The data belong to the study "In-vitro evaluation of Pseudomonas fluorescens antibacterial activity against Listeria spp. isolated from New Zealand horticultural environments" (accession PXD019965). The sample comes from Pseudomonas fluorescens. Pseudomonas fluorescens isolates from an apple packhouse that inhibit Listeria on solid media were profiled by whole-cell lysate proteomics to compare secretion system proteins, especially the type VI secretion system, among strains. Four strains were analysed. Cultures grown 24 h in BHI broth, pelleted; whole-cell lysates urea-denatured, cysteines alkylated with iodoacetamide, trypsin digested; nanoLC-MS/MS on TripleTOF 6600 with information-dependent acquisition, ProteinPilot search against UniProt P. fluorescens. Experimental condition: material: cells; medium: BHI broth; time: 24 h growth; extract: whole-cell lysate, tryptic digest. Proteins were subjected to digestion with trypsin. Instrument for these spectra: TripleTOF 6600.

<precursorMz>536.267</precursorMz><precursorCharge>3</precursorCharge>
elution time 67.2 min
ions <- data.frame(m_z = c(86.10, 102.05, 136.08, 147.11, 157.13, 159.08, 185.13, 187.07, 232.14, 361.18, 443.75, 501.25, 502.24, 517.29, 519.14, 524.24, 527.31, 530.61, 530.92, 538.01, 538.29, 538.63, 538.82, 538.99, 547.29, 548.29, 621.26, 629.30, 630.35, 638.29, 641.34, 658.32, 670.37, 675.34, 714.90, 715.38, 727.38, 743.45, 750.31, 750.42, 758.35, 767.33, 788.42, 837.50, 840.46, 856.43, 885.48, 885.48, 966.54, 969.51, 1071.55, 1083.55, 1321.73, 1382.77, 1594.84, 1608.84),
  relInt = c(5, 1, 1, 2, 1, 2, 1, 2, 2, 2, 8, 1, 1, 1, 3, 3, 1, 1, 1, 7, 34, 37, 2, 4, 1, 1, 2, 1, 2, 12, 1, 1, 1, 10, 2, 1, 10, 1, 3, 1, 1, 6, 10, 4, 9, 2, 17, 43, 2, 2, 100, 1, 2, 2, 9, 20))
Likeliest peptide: LALHEYLENYEGR, almost certain
Elemental formula: C72H107N19O23
Cleavages seen: 7 of 12
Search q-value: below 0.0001
Neutral mass: 1605.779 Da
Residues the ladder does not order: L1-A2, L3-Y6, G12-R13
Ion assignments:
- 638.29: y5
- 727.38: b6
- 840.46: b7
- 767.33: y6
- 86.10: immonium L/I
- 750.31: y6-17
- 524.24: y4
- 621.26: y5-17
- 361.18: y3
- 232.14: y2
- 969.51: b8
- 185.13: b2
- 157.13: a2
- 136.08: immonium Y
- 1083.55: b9